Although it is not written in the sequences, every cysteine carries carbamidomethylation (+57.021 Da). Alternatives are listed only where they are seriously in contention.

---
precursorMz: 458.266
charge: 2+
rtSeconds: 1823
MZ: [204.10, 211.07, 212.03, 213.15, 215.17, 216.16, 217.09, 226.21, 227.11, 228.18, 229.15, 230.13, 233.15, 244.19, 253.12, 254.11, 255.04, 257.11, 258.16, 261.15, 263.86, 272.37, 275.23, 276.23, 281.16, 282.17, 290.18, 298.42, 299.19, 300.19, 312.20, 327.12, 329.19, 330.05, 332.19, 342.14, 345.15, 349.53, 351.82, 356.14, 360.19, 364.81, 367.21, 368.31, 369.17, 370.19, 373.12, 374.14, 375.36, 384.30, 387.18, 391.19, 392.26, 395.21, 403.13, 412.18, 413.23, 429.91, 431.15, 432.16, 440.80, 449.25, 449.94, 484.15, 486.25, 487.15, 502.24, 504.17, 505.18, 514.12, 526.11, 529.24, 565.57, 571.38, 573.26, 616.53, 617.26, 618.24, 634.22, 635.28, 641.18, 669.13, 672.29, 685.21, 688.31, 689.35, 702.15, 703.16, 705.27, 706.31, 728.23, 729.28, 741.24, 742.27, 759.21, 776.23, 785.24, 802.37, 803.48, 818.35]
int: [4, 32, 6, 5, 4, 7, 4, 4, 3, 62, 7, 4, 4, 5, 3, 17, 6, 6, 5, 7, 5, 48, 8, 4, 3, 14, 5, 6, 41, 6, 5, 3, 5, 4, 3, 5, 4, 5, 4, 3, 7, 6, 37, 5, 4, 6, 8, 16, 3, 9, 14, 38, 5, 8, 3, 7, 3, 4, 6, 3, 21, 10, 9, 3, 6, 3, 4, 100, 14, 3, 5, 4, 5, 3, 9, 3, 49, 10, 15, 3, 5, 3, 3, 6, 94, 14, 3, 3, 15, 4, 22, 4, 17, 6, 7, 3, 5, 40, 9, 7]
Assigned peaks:
y2 290.18
y3 391.19
y4 504.17
y5 617.26
y6 688.31
y7 802.37
b2 228.18
b3 299.19
b4 412.18
b7 741.24
y3-NH3 374.14
b2-NH3 211.07
b3-H2O 281.16
b3-NH3 282.17
b4-NH3 395.21
precursor-H2O++ 449.25
y3 iso1 392.26
y4 iso1 505.18
y5 iso1 618.24
y6 iso1 689.35
b7 iso1 742.27
y7 iso1 803.48
Putative IDs:
* LNALITDR (near certain, 99%)
Mods: none
Molecular formula: C39H70N12O13
Cleavages seen: 7 of 7
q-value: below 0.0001
Source protein: Putative formate dehydrogenase YrhE (yrhE, Q795Y4)
Position in protein: 887-894

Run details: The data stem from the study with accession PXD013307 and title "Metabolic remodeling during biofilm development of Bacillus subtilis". Sample source (organism): Bacillus subtilis subsp. subtilis NCIB 3610 = ATCC 6051 = DSM 10. Experimental condition: strain: NCIB 3610; material: pellicle biofilm cells; time: 28 h. Protease used: trypsin. For these spectra the fragmentation method was HCD. Low-resolution MS/MS; allow 0.5 m/z on fragment masses.